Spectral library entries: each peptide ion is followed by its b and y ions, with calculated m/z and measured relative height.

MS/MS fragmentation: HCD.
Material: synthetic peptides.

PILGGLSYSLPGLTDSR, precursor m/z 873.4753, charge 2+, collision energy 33
175.119(0.398) y1 | 211.144(1.000) b2
262.151(0.532) y2 | 324.228(0.134) b3
438.271(0.192) b5 | 478.226(0.134) y4
551.355(0.116) b6 | 648.331(0.155) y6
745.384(0.801) y7 | 858.468(0.174) y8
945.500(0.339) y9 | 1108.563(0.222) y10
1195.595(0.341) y11 | 1365.701(0.158) y13
1422.722(0.512) y14 | 1535.806(0.374) y15

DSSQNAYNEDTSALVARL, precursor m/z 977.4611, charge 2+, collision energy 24
203.066(0.093) b2 | 288.203(0.282) y2
290.098(0.015) b3 | 359.240(1.000) y3
418.157(0.111) b4 | 458.309(0.742) y4
532.200(0.225) b5 | 571.393(0.376) y5
603.237(0.591) b6 | 642.430(0.203) y6
729.462(0.242) y7 | 766.300(0.211) b7
768.886(0.047) y14^2+ | 830.509(0.242) y8
832.916(0.115) y15^2+ | 876.432(0.127) y16^2+
880.343(0.058) b8 | 911.914(0.056) b17^2+
919.948(0.014) y17^2+ | 945.536(0.399) y9
1009.386(0.113) b9 | 1074.579(0.353) y10
1124.413(0.032) b10 | 1188.622(0.776) y11
1225.460(0.028) b11 | 1351.685(0.499) y12
1383.530(0.019) b13 | 1422.722(0.159) y13
1496.614(0.014) b14 | 1536.765(0.042) y14

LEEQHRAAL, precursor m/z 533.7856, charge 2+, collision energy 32
132.102(0.059) y1 | 203.139(0.048) y2
243.134(0.574) b2 | 348.201(0.052) y6^2+
372.177(0.104) b3 | 397.201(0.257) b6^2+
412.722(0.193) y7^2+ | 430.277(0.294) y4
432.720(0.176) b7^2+ | 468.238(0.627) b8^2+
477.244(0.546) y8^2+ | 500.235(0.039) b4
567.336(0.662) y5 | 637.294(0.027) b5
695.395(0.460) y6 | 793.395(0.044) b6
824.437(1.000) y7 | 935.469(0.073) b8
953.480(0.452) y8

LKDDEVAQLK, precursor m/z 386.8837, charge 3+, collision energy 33
147.113(0.893) y1 | 230.150(0.043) y4^2+
236.624(0.043) b4^2+ | 242.186(0.323) b2
260.197(1.000) y2 | 279.684(0.032) y5^2+
301.145(0.037) b5^2+ | 357.213(0.139) b3
388.255(0.195) y3 | 459.293(0.852) y4
472.240(0.161) b4 | 523.280(0.036) y9^2+
558.361(0.115) y5 | 601.283(0.286) b5
700.351(0.074) b6